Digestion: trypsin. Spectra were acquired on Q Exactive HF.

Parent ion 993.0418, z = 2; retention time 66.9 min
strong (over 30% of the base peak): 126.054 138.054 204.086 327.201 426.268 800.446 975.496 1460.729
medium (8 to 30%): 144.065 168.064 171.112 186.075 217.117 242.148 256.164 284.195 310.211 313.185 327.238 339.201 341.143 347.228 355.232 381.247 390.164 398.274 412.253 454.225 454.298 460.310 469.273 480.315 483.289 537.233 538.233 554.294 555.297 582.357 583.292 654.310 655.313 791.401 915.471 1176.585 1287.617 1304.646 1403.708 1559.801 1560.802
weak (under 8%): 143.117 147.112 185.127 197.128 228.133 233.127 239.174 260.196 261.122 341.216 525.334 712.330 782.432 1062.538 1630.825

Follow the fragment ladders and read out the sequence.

With a charge of 2+, the precursor at m/z 993.0418 amounts to 1984.069 Da as a neutral molecule.

y ladder, read from the C-terminal end, beginning with water plus a proton (19.018):
y1 147.112: +128.094 = K
y2 260.196: +113.084 = L/I
y3 347.228: +87.032 = S
y4 460.310: +113.082 = L/I
y(n) 800.446: +340.136 = a stretch that the mass alone does not identify
y(n) 915.471: +115.025 = D
y(n) 1062.538: +147.067 = F
y(n) 1176.585: +114.047 = N
y(n) 1304.646: +128.061 = Q
y(n) 1403.708: +99.062 = V
y(n) 1460.729: +57.021 = G
y(n) 1559.801: +99.072 = V
y(n) 1630.825: +71.024 = A
Delta (MH+ - last y): 354.25 = a stretch that the mass alone does not identify

Reading from the N-terminal end, the b series starts at a proton (1.007):
b2 171.112: +170.105 = maybe A + V, or G + L/I; order not shown
b3 284.195: +113.083 = L/I
b4 355.232: +71.037 = A
b5 426.268: +71.036 = A
b6 525.334: +99.066 = V
b7 582.357: +57.023 = G

These singly charged ions give only part of the sequence: <gap 170.105>LAAVGVQNFD<gap 340.136>LSLK. I and L are not distinguished.

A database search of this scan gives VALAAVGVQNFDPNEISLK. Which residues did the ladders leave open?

170.105 Da is VA, whose residues add up to 170.106.
340.136 Da is PNE, whose residues add up to 340.138.
The peptide's calculated mass is 1984.063 Da.

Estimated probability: 99%
Fragment annotation: y7 (800.446); y13 (1460.729); b5 (426.268); int(ALAA) (327.201); int(ALA) (256.164); b4 (355.232); y10 (1176.585); y11-NH3 (1287.617); b3 (284.195); y8 (915.471); b7 (582.357); y3 (347.228); y11 (1304.646); int(AAV) (242.148); a5 (398.274); y14 iso1 (1560.802); y14 (1559.801); b2 (171.112); y4 (460.310); int(PNE) (341.143); y12 (1403.708); int(PNEI) (454.225); a4 (327.238); y9 (1062.538); b6 (525.334); y15 (1630.825); int(AVG) (228.133); y7-H2O (782.432); a2 (143.117); y1 (147.112); y2 (260.196)